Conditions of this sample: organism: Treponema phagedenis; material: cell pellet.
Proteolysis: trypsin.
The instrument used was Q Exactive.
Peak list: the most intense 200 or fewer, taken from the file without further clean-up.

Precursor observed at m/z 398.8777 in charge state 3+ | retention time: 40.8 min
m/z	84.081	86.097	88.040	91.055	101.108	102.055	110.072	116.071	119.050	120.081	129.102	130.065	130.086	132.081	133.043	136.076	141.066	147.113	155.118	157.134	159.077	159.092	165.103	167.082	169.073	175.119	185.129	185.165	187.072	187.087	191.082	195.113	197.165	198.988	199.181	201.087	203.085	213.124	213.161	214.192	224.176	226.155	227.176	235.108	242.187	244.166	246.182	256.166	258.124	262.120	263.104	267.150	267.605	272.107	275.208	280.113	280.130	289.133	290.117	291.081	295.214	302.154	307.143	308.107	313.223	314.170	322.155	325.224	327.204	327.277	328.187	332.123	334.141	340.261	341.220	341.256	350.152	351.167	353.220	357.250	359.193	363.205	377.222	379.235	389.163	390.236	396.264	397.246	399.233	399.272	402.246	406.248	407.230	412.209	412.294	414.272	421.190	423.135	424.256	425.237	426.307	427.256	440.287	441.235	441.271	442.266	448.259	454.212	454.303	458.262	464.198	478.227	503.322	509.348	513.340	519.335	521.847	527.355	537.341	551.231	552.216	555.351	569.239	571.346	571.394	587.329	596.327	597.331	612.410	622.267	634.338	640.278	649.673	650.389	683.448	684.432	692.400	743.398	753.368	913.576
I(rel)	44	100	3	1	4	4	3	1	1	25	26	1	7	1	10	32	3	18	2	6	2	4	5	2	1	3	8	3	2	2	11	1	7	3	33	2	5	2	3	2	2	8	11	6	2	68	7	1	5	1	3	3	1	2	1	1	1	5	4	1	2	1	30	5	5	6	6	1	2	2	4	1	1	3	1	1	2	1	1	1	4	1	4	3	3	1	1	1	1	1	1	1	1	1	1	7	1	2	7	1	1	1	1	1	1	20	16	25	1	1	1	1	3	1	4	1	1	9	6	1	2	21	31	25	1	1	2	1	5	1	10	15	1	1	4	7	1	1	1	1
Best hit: KLAELADFC[Carbamidomethyl]K (confident, 99%)
Modifications: carbamidomethylation on C9 | Theoretical neutral mass: 1193.6114 Da | Share of listed intensity explained: 52% | Backbone bonds with an ion: 8 of 9 | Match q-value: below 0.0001 | Source protein: ABC transporter substrate-binding protein (FUT82_09415, A0A0B7GXI0) | Position in protein: 239-248 | Observed mass: 1193.611 Da | Residues the ladder does not order: K1-L2
Peak assignments: 86.10 [L/I immonium]; 84.08 [K-17 immonium]; 569.24 [y4]; 307.14 [y2]; 129.10 [y1-18]; 120.08 [F immonium]; 454.21 [y3]; 555.35 [b5]; 442.27 [b4]; 147.11 [y1]; 640.28 [y5]; 133.04 [C(cam) immonium]; 527.36 [a5]; 130.09 [y1-17]; 424.26 [b4-18]; 537.34 [b5-18]; 314.17 [internal LAE]; 289.13 [y2-18]; 313.22 [b3]; 102.06 [E immonium]; 290.12 [y2-17]; 101.11 [a1]; 88.04 [D immonium]; 213.12 [b4-17^2]; 242.19 [b2]; 295.21 [b3-18]; 214.19 [a2]; 423.14 [internal DFC[Carbamidomethyl]]; 224.18 [b2-18]; 552.22 [y4-17]; 622.27 [y5-18]; 334.14 [internal ADF]; 551.23 [y4-18]; 753.37 [y6]; 425.24 [b4-17]; 427.26 [internal LAEL]
Likely also present: IAVVGIPK, 2+, precursor 398.77. Ions: 185.13 [b2]; 244.17 [y2]; 357.25 [y3]; 414.27 [y4]; 440.29 [b5]; 513.34 [y5]; 612.41 [y6]; 683.45 [y7]